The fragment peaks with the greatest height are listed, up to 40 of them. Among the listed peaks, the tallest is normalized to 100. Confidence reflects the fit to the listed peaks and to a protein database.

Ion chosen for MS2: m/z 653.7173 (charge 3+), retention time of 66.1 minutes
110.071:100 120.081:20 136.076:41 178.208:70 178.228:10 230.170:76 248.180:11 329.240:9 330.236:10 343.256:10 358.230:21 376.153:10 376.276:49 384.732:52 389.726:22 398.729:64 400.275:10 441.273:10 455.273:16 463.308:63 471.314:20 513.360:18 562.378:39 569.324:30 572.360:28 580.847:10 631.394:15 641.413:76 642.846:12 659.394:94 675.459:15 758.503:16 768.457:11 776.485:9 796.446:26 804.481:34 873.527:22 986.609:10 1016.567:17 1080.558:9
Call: [TMT6plex]-QITSHLLDM[Oxidation]LVSK[TMT6plex] (confident, 99%)
Monoisotopic mass: 1958.1276 Da
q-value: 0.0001
From protein: Protein unc-45 homolog B (Unc45b, Q8CGY6)
Organism: Mus musculus
Precursor neutral mass: 1958.130 Da
Marked peaks: imm(H) (110.07); whole tag (230.17); a1 (330.24); b1 (358.23); internal LDM[Oxidation] (376.15); y1 (376.28); b5-H2O++ (389.73); b5++ (398.73); b6++ (455.27); y2 (463.31); b2 (471.31); y3 (562.38); b8++ (569.32); b3 (572.36); a4 (631.39); b9++ (642.85); b4 (659.39); y4 (675.46); y5-CH4SO (758.50); a5 (768.46); b5 (796.45); y5-H2O (804.48); y6-CH4SO (873.53); y7-CH4SO (986.61)

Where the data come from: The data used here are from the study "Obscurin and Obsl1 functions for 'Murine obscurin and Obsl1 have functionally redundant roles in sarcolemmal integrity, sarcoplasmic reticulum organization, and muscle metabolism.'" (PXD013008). The specimen is from Mus musculus. Sample conditions: run type: fraction series; material: soleus muscle. Digestion was done with trypsin. Instrument: LTQ Orbitrap Elite (fragmentation by HCD).